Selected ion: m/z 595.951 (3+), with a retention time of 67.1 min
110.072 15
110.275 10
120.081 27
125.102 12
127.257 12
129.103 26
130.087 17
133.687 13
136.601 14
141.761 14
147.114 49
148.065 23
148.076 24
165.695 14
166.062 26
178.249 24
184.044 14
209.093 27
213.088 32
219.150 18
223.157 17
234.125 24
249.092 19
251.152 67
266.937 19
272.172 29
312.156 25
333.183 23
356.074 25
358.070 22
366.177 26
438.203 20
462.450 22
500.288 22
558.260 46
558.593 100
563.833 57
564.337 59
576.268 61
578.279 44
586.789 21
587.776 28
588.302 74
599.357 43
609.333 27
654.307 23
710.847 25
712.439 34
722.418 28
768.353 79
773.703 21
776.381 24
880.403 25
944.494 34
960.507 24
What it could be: {"LHDLHGDSITVGADGEK, carrying a sodium ion in place of a proton (+21.982 Da) at an undetermined site": "low, 40%"}
Neutral mass: 1784.831 Da
Explained peaks: 110.072: imm H, 129.103: y1-H2O, 130.087: y1-NH3, 147.114: y1, 223.157: a2, 251.152: b2, 333.183: y3, 366.177: b3, 558.260: y6-H2O, 576.268: y6, 654.307: y13++, 710.847: y14++, 768.353: y15++, 776.381: y8

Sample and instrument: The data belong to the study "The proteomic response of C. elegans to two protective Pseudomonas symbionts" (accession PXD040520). The sample is from Caenorhabditis elegans. Recorded for this sample: material: whole body; genotype: wild type; treatment: Pseudomonas lurida MYb11; time: 12 h post L4 (young adult); medium: peptone-free medium plates. Cleaved with trypsin. How were the spectra acquired? On Orbitrap Fusion Lumos, using HCD.